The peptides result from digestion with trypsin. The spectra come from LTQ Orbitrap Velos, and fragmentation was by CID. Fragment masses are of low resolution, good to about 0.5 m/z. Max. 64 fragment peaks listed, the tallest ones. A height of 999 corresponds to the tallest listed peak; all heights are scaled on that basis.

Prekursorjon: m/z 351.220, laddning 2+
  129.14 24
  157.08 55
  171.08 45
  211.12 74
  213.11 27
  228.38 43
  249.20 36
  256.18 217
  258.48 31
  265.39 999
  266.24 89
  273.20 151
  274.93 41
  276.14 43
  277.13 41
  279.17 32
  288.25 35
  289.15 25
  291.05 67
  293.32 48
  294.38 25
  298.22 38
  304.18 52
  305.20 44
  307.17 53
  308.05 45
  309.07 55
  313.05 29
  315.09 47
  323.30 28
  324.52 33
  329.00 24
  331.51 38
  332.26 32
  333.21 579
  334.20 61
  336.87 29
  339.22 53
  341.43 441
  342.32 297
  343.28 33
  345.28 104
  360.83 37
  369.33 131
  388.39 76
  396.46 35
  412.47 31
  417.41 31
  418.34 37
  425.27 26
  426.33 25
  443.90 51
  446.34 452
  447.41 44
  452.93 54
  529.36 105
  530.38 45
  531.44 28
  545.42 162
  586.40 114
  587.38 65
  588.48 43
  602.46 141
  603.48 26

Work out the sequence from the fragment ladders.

Given a precursor m/z of 351.220 and a charge of 2+, the neutral mass equals 700.425 Da.

From a start of water plus a proton (19.018), the y ions read from the C-terminal end:
y2 276.14: +257.12 = a mass that would fit A + W, or E + K/Q, or R + T
y3 333.21: +57.07 = G
y4 446.34: +113.13 = L/I
y5 545.42: +99.08 = V
y6 602.46: +57.04 = G
Gap between the last y ion and the whole peptide (MH+): 98.97 = V

b ions: N-terminus first, starting mass one proton (1.007):
b 256.18: +255.17 = a mass that would fit R + V
b 369.33: +113.15 = L/I
Gap between the last b ion and the whole peptide (MH+, less water): 314.09 = a mass that would fit K/Q + W

Reading, N- to C-terminus: VGVLG[257.12] (unresolved stretches are given as masses). L stands for leucine or isoleucine, which have the same mass.

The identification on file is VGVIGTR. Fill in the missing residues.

TR accounts for the 257.12 gap (calc. 257.149).
Peptide mass: 700.423 Da (calculated).

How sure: 98%
Ions assigned: y2 at 276.14 | y3 at 333.21 | y4 at 446.34 | y5 at 545.42 | y5^2 at 273.20 | y6 at 602.46 | b3 at 256.18 | b4 at 369.33 | a2 at 129.14 | y4 isotope at 447.41 | y6 isotope at 603.48